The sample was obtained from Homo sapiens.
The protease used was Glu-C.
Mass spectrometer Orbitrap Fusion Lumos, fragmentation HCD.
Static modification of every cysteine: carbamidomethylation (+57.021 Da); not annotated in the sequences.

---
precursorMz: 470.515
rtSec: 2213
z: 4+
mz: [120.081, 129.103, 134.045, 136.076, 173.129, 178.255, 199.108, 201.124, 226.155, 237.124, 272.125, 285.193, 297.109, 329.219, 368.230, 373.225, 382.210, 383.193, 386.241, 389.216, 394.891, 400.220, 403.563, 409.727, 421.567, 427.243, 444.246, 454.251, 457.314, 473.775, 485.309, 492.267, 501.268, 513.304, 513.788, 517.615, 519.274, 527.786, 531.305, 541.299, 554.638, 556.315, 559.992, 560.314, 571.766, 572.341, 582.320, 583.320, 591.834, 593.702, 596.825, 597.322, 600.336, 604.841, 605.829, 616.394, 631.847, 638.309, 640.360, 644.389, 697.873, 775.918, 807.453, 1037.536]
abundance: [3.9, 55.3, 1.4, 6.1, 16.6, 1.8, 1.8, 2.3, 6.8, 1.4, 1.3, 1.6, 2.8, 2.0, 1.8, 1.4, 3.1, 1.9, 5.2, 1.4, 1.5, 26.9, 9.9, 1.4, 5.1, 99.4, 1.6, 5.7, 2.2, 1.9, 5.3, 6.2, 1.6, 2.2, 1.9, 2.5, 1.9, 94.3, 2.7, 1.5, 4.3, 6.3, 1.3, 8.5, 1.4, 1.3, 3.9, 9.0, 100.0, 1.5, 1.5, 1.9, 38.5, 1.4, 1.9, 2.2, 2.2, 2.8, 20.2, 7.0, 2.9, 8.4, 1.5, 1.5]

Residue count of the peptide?
Number of residues: 16.

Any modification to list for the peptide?
Nope.

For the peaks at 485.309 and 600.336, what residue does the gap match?
Delta = 115.027; match: aspartate (D) (residue mass 115.027).

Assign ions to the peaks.
- 237.124: y2
- 638.309: y5
- 454.251: y7²⁺
- 527.786: y8²⁺
- 591.834: y9²⁺
- 394.891: y9³⁺
- 640.360: y10²⁺
- 427.243: y10³⁺
- 697.873: y11²⁺
- 775.918: y13²⁺
- 517.615: y13³⁺
- 560.314: y14³⁺
- 201.124: b2
- 329.219: b3
- 386.241: b4
- 485.309: b5
- 600.336: b6
- 1037.536: y8-NH3
- 519.274: y8-NH3²⁺
- 631.847: y10-NH3²⁺
- 368.230: b4-H2O
- 173.129: a2
- 457.314: a5
- 572.341: a6
- 226.155: int(PK)
- 272.125: int(GVD)
- 285.193: int(KGV)
- 373.225: int(PKF)
- 400.220: int(KGVD)
- 531.305: int(FLRN)
- 120.081: F immonium

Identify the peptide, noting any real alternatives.
* SLKGVDPKFLRNMRFA (confident)

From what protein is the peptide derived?
Large ribosomal subunit protein eL29 (RPL29, P47914), residues 31 to 46.